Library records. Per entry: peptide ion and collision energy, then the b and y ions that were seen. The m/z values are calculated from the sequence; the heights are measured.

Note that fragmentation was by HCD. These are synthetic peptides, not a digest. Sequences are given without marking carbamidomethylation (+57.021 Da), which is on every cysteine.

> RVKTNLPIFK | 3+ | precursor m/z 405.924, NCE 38
pico 147.113 intens. 53 y1
pico 243.163 intens. 4 b4++
pico 252.663 intens. 8 y4++
pico 256.177 intens. 26 b2
pico 294.181 intens. 100 y2
pico 300.185 intens. 6 b5++
pico 356.727 intens. 7 b6++
pico 384.272 intens. 19 b3
pico 405.253 intens. 15 b7++
pico 407.265 intens. 16 y3
pico 485.319 intens. 12 b4
pico 504.318 intens. 30 y4
pico 599.362 intens. 35 b5
pico 617.402 intens. 3 y5
pico 712.446 intens. 11 b6
pico 809.499 intens. 3 b7

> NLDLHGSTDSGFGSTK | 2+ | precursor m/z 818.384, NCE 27
pico 147.113 intens. 7 y1
pico 228.134 intens. 35 b2
pico 248.160 intens. 13 y2
pico 335.193 intens. 8 y3
pico 343.161 intens. 32 b3
pico 392.214 intens. 12 y4
pico 456.245 intens. 11 b4
pico 539.282 intens. 5 y5
pico 590.765 intens. 57 y12++
pico 593.304 intens. 33 b5
pico 596.304 intens. 5 y6
pico 647.307 intens. 41 y13++
pico 650.326 intens. 11 b6
pico 651.291 intens. 1 b13++
pico 683.336 intens. 25 y7
pico 704.821 intens. 33 y14++
pico 737.358 intens. 5 b7
pico 761.363 intens. 9 y15++
pico 798.363 intens. 6 y8
pico 838.405 intens. 2 b8
pico 899.411 intens. 10 y9
pico 953.432 intens. 15 b9
pico 986.443 intens. 17 y10
pico 1040.464 intens. 3 b10
pico 1043.464 intens. 100 y11
pico 1097.486 intens. 7 b11
pico 1180.523 intens. 49 y12
pico 1244.554 intens. 7 b12
pico 1293.607 intens. 10 y13
pico 1301.576 intens. 4 b13
pico 1388.608 intens. 2 b14
pico 1408.634 intens. 9 y14
pico 1489.655 intens. 2 b15

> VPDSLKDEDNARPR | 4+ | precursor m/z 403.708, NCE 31
pico 175.119 intens. 6 y1
pico 197.128 intens. 2 b2
pico 250.159 intens. 1 y4++
pico 272.172 intens. 12 y2
pico 307.180 intens. 34 y5++
pico 364.694 intens. 11 y6++
pico 367.520 intens. 4 y9+++
pico 405.214 intens. 4 y10+++
pico 429.215 intens. 35 y7++
pico 434.225 intens. 26 y11+++
pico 472.567 intens. 38 y12+++
pico 486.728 intens. 60 y8++
pico 504.918 intens. 100 y13+++
pico 550.776 intens. 60 y9++
pico 607.318 intens. 20 y10++
pico 613.353 intens. 7 y5
pico 650.834 intens. 61 y11++
pico 708.347 intens. 55 y12++
pico 728.380 intens. 2 y6
pico 857.422 intens. 3 y7
pico 972.449 intens. 2 y8

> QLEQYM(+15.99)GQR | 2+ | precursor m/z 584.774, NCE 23
pico 175.119 intens. 23 y1
pico 242.150 intens. 44 b2
pico 303.178 intens. 6 y2
pico 335.652 intens. 2 y5++
pico 360.199 intens. 77 y3
pico 371.193 intens. 29 b3
pico 399.682 intens. 35 y6++
pico 464.203 intens. 29 y7++
pico 499.251 intens. 8 b4
pico 507.234 intens. 67 y4
pico 520.745 intens. 8 y8++
pico 662.314 intens. 4 b5
pico 670.298 intens. 100 y5
pico 798.356 intens. 56 y6
pico 809.350 intens. 4 b6
pico 866.371 intens. 2 b7
pico 927.399 intens. 88 y7
pico 1040.483 intens. 8 y8